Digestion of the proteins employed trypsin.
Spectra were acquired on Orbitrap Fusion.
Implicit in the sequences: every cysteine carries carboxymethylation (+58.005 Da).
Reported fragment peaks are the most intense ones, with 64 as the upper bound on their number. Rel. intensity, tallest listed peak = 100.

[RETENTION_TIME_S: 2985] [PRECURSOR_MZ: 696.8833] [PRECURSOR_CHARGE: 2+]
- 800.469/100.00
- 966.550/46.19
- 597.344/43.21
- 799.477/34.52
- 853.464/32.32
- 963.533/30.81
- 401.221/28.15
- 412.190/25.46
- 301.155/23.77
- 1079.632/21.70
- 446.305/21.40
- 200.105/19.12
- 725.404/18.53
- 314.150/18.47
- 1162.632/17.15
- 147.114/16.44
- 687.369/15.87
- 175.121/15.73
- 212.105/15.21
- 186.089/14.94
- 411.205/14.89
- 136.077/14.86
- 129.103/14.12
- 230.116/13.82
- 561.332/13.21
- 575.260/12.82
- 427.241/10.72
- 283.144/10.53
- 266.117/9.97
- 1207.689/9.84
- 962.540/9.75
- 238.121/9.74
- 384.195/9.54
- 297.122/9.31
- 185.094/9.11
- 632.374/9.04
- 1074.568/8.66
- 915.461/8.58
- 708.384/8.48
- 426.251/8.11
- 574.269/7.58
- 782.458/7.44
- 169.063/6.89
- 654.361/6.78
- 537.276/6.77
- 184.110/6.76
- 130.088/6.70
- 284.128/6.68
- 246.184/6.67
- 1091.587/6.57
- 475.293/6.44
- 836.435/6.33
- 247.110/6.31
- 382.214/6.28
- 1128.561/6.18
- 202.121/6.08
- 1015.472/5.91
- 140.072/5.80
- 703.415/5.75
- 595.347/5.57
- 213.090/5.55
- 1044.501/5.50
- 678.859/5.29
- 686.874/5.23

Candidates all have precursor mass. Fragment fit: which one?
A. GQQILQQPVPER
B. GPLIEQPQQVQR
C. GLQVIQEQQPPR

A. Count the b and y ions that match: 10 for A, 1 for B and 1 for C.

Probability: 0.99
Explained peaks: 169.06 [b2-17], 175.12 [y1], 186.09 [b2], 297.12 [b3-17], 314.15 [b3], 384.20 [y3-17], 401.22 [y3], 427.24 [b4], 595.35 [y10-18^2], 597.34 [y5], 708.38 [y6-17], 725.40 [y6], 836.44 [y7-17], 853.46 [y7], 966.55 [y8], 1079.63 [y9], 1207.69 [y10]
Probable second peptide in the scan: QTAQYPAANSLVK (2+, m/z 695.87): 147.11 [y1], 230.12 [b2], 246.18 [y2], 301.16 [b3], 446.31 [y4], 799.48 [y8], 962.54 [y9]